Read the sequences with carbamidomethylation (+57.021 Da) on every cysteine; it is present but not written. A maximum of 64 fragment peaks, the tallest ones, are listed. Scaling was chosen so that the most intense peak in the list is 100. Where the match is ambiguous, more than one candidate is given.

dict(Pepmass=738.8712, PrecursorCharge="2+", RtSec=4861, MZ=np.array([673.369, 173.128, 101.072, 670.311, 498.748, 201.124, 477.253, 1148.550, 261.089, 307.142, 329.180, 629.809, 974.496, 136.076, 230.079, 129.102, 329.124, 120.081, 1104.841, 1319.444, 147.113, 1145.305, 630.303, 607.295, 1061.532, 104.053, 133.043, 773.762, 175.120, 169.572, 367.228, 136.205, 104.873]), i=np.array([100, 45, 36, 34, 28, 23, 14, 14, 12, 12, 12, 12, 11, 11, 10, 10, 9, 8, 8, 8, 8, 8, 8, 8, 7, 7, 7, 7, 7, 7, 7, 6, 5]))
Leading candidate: SLQSSDSVPVGLCK (very strong)
Modifications: only the fixed ones; Mass error: -0.8 ppm; Backbone bonds with an ion: 8 of 13; Neutral mass: 1475.728 Da; Residues the ladder does not order: S1-L2, D6-V8, P9-V10, G11-L12
Ion assignments: 101.072 = Imm-Q, 129.102 = y1-H2O, 133.043 = Imm-C(cam), 147.113 = y1, 173.128 = a2, 201.124 = b2, 307.142 = y2, 329.180 = b3, 477.253 = y4, 629.809 = y12-H2O++, 630.303 = y12-NH3++, 673.369 = y6, 974.496 = y9, 1061.532 = y10, 1148.550 = y11

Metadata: The analysed material came from Macaca mulatta. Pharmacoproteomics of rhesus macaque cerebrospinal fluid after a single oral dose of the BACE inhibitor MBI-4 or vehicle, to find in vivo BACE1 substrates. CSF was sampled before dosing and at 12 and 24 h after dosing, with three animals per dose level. Sample details: material: cerebrospinal fluid. Proteins were cut into peptides with trypsin. Run on Q Exactive, fragmented with HCD.